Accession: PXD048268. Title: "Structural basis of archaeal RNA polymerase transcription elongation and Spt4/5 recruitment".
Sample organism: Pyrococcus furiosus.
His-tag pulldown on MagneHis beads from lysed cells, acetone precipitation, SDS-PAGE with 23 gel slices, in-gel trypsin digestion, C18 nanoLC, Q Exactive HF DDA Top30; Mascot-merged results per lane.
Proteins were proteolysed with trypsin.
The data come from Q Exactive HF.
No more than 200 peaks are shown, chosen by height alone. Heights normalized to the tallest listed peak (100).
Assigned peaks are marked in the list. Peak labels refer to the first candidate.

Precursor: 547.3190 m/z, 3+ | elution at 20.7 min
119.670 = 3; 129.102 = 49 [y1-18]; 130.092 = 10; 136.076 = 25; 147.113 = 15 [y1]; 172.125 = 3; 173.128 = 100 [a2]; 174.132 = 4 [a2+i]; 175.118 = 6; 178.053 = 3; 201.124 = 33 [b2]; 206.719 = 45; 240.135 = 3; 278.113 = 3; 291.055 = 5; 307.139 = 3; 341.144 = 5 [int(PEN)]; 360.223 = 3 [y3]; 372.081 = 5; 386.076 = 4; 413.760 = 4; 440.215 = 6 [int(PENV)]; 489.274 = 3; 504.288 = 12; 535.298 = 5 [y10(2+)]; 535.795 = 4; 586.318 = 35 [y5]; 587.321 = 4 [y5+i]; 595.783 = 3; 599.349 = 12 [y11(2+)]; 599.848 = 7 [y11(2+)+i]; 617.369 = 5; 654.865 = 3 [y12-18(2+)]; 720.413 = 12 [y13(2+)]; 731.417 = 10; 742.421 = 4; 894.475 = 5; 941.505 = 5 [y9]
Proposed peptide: SLIEKKGANLPENVK (0.99)
PTMs: none
Elemental formula: C72H126N20O23
Mass error: +2.9 ppm
Explained intensity: 64%
Bond coverage: 7 of 14
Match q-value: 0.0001
Protein's organism: Pyrococcus furiosus
Measured neutral mass: 1638.935 Da